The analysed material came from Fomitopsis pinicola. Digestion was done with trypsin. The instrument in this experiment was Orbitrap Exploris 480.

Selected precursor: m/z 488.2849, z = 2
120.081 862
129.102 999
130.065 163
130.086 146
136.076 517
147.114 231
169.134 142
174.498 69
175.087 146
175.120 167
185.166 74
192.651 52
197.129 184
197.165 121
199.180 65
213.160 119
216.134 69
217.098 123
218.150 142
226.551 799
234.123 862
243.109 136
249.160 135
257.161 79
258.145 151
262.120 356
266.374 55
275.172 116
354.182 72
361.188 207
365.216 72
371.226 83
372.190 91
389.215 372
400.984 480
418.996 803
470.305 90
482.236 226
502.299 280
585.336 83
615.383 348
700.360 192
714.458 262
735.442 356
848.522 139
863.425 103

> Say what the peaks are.
mz,ion
129.102,y1-H2O
120.081,imm(F)
234.123,a2
389.215,y3
262.120,b2
615.383,y5
502.299,y4
714.458,y6
147.114,y1
361.188,b3
258.145,y2-NH3
130.086,y1-NH3
275.172,y2
372.190,y3-NH3
257.161,y2-H2O

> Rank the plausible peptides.
NFVIINQK
Probability correct: 99%

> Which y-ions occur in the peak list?
y1, y2, y3, y4, y5 and y6.

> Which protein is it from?
T-complex protein 1 subunit zeta (DAEQUDRAFT_751814, A0A165NMP3, Daedalea quercina), residues 305 to 312 (not unique: other genes encoding it, 1).

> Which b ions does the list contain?
b2 and b3.